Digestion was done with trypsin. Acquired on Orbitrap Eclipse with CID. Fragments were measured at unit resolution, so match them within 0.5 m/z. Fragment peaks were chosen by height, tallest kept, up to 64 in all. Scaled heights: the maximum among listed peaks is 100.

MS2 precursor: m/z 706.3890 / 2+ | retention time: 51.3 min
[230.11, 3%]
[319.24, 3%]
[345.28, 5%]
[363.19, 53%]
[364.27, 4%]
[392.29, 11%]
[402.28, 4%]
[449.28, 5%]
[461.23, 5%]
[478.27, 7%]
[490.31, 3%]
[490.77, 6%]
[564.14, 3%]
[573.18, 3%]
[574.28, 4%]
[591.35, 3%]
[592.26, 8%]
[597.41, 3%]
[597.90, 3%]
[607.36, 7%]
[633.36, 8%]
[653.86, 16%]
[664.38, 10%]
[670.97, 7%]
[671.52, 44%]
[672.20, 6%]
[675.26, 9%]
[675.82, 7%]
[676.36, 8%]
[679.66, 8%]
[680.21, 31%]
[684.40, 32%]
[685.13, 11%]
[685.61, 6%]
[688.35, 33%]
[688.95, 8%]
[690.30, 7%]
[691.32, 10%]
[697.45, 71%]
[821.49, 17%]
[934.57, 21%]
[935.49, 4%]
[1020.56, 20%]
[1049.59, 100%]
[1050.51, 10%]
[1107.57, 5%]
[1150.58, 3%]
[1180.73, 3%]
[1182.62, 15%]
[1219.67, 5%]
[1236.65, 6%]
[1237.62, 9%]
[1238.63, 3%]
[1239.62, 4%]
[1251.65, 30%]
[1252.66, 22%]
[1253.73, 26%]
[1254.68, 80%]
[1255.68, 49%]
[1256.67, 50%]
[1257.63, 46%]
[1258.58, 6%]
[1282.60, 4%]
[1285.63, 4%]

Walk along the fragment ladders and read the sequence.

Precursor: m/z 706.3890; charge: 2+; neutral mass: 1410.763 Da.

y ions, from the C-terminus, starting at water plus a proton (19.018):
y 363.19: +344.17 = an open gap
y 591.35: +228.16 = a gap (could be D + L/I, or E + V, or M + P, or N + N, in either order)
y 1020.56: +429.21 = an open gap
MH+ exceeds the last y ion by 391.21, corresponding to S with the terminal +304.21

b series from the N-terminal end, starting value H+ (1.007):
b1 392.29: +391.28 = S with the terminal +304.21
b2 449.28: +56.99 = G
b4 607.36: +158.08 = a gap (could be A + S, or G + T, in either order)
b6 821.49: +214.13 = a gap (could be D + V, or L/I + T, in either order)
b7 934.57: +113.08 = L/I
b8 1049.59: +115.02 = D
b9 1150.58: +100.99 = T
b10 1237.62: +87.04 = S
From the final b ion to the full peptide (MH+, water subtracted): 156.14 = R

From these steps alone: [TMTpro]-SG[gap 158.08][gap 214.13]LDTSR. Any L could be I.

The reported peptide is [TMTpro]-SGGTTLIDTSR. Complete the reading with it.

The gap of 158.08 is GT, calculated 158.069.
The gap of 214.13 is TL, calculated 214.132.
Calculated mass 1410.764 Da; observed 1410.763 Da.

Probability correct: 99%
Assigned peaks: 345.28: y3-H2O+; 363.19: y3+; 392.29: b1+; 449.28: b2+; 461.23: y4-NH3+; 574.28: y5-NH3+; 591.35: y5+; 607.36: b4+; 690.30: b5-H2O+; 697.45: precursor-H2O++; 821.49: b6+; 934.57: b7+; 935.49: b7+ isotope; 1020.56: y10+; 1049.59: b8+; 1050.51: b8+ isotope; 1150.58: b9+; 1219.67: b10-H2O+; 1237.62: b10+; 1238.63: b10+ isotope